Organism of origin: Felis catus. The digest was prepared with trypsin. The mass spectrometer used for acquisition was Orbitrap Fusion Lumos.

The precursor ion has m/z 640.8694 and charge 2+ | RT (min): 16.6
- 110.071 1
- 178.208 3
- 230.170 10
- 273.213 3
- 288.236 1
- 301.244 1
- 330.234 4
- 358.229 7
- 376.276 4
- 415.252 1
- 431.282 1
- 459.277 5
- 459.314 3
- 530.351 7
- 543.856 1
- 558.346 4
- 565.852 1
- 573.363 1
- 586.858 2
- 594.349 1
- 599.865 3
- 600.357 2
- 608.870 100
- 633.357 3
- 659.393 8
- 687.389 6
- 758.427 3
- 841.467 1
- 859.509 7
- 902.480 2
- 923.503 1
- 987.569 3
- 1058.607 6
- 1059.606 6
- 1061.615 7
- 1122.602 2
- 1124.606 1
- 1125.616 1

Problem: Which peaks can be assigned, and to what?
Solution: 376.276 = y1, 594.349 = y3, 923.503 = y6, 358.229 = b1, 459.277 = b2, 558.346 = b3, 687.389 = b4, 758.427 = b5, 459.314 = y2-CH4SO, 859.509 = y6-CH4SO, 841.467 = b6-CH4SO, 330.234 = a1, 431.282 = a2, 530.351 = a3, 659.393 = a4, 608.870 = precursor-CH4SO^2+, 230.170 = tag ion

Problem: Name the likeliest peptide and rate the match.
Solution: [TMT6plex]-QTVEAM[Oxidation]K[TMT6plex]
ID confidence: 0.99

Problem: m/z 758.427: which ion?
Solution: m/z 758.427 is b5: the first 5 residues (QTVEA), charge 1+.